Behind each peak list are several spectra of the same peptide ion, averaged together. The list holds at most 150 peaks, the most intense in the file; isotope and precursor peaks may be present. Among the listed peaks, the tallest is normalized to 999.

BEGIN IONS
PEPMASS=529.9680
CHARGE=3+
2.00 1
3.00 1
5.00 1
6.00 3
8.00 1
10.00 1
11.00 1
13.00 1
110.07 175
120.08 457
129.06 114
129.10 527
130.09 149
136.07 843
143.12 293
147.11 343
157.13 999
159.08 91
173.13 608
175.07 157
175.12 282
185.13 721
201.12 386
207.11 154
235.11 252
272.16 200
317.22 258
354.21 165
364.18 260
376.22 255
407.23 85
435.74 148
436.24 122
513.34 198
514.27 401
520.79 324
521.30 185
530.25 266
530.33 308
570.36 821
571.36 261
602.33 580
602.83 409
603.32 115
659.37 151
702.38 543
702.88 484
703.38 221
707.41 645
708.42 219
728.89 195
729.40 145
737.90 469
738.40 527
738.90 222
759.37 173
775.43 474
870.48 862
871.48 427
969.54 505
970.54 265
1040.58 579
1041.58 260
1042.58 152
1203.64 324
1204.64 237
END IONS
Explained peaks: {"147.11": "y1 +K", "317.22": "y3 +GL", "513.34": "y5 +PV", "570.36": "y6 +G", "707.41": "y7 +H", "354.21": "y7(2+)", "870.48": "y8 +Y", "435.74": "y8(2+)", "969.54": "y9 +V", "1040.58": "y10 +A", "520.79": "y10(2+)", "1203.64": "y11 +Y", "602.33": "y11(2+)", "702.38": "y13(2+) +SL", "737.90": "y14(2+) +A", "185.13": "b2 +IA", "272.16": "b3 +S", "129.10": "y1-18", "130.09": "y1-17", "728.89": "y14-18(2+)", "157.13": "a2", "159.08": "AS internal", "173.13": "SL-28 internal", "201.12": "SL internal", "207.11": "YA-28 internal", "235.11": "YA internal", "364.18": "SLY internal", "110.07": "immonium H", "136.07": "immonium Y", "521.30": "y10(2+) 13C", "571.36": "y6 13C", "602.83": "y11(2+) 13C", "603.32": "y11(2+) 13C2", "702.88": "y13(2+) 13C", "703.38": "y13(2+) 13C2", "708.42": "y7 13C", "729.40": "y14-18(2+) 13C", "738.40": "y14(2+) 13C", "738.90": "y14(2+) 13C2", "871.48": "y8 13C", "970.54": "y9 13C", "1041.58": "y10 13C", "1042.58": "y10 13C2", "1204.64": "y11 13C"}
Candidates, best first: {"IASLYAVYHGPVGLK": "99%"}
Modified residues: none; Theoretical neutral mass: 1586.8821 Da; Intensity explained: 82%; Backbone bonds with an ion: 12 of 14; Protein's organism: Escherichia coli; Residues the ladder does not order: P11-V12, G13-L14

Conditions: The specimen is from Escherichia coli. Fragmentation mode: HCD.